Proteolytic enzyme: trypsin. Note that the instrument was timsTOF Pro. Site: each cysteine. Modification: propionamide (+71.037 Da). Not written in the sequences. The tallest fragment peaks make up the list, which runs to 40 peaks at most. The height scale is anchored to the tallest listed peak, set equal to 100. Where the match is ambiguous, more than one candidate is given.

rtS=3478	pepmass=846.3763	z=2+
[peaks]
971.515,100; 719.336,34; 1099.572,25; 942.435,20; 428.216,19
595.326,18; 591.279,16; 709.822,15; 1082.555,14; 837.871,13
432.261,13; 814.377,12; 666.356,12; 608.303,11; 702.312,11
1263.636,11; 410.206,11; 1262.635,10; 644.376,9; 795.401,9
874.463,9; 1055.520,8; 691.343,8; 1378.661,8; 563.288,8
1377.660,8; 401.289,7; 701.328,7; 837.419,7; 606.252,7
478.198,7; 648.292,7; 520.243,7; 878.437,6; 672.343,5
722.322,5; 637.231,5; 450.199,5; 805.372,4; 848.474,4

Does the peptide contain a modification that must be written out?
Yes - oxidation on M4 and oxidation on M7.

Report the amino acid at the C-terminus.
Arginine [R].

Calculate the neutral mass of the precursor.
1690.738 Da, which is the difference m/z − 1.00728 multiplied by 2.

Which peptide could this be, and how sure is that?
WSSM[+15.9949]EIM[+15.9949]EAYSVAR
Confidence: 0.99
Runners-up: none close

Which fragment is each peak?
y8 = 942.435, y5 = 595.326, y12^2 = 709.822, prec-NH3^2 = 837.871, y4 = 432.261, prec-CH4SO^2 = 814.377, y6 = 666.356, y7 = 795.401, y9 = 1055.520, y8-CH4SO = 878.437, b5 = 637.231
Probable co-eluting peptide: IGAADYQPTEQDILR (2+), giving y3 = 401.289, b5 = 428.216, b6 = 591.279, y5 = 644.376, b7 = 719.336, y7 = 874.463, y8 = 971.515, y9 = 1099.572, y10 = 1262.635, y11 = 1377.660